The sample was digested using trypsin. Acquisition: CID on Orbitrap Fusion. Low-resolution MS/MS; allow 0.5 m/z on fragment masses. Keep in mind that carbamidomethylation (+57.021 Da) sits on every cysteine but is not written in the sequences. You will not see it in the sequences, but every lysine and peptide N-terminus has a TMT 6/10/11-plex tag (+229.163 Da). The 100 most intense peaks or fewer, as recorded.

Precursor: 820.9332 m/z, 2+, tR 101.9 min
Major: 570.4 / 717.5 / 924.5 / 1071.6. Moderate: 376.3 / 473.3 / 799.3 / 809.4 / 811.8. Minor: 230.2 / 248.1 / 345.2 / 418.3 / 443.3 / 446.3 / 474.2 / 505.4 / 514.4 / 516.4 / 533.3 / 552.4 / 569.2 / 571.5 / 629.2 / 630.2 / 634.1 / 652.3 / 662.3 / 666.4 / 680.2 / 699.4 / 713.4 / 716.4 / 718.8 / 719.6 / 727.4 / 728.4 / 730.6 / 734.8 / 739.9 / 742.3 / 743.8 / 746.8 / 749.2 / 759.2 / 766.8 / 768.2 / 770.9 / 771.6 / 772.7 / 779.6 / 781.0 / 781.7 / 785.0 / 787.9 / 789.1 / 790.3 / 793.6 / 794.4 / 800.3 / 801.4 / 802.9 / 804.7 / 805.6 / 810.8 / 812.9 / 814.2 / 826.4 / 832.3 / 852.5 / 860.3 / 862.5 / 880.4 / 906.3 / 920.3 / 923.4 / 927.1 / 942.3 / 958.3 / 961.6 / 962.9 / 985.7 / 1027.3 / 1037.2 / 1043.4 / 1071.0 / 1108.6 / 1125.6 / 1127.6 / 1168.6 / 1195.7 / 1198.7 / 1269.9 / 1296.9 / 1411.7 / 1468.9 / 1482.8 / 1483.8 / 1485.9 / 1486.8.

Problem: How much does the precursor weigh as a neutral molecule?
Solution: Multiplying (m/z − 1.00728) by 2 gives a neutral mass of 1639.852 Da.

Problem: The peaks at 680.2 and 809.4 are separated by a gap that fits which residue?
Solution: The gap comes to 129.2. The residue that fits is glutamate (E), residue mass 129.0.

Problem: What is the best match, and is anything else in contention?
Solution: DTSFEDFPPK (0.99)

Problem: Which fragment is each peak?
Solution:
mz,ion
345.2,b(1)
376.3,y(1)
446.3,b(2)
473.3,y(2)
474.2,y(2)+i
533.3,b(3)
570.4,y(3)
571.5,y(3)+i
652.3,a(4)
680.2,b(4)
699.4,y(4)-H2O
717.5,y(4)
809.4,b(5)
811.8,p-H2O(2+)
906.3,b(6)-H2O
924.5,b(6)
961.6,y(6)
1071.6,b(7)
1108.6,y(7)
1168.6,b(8)
1195.7,y(8)

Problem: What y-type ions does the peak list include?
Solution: y1, y2, y3, y4, y6, y7 and y8.

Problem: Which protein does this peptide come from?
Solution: Phospholipase B-like (PAPYR_2975, A0ABQ8UNI6), residues 97 to 106.

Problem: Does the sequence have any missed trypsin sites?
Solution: No missed cleavages.

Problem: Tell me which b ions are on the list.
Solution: b1, b2, b3, b4, b5, b6, b7 and b8.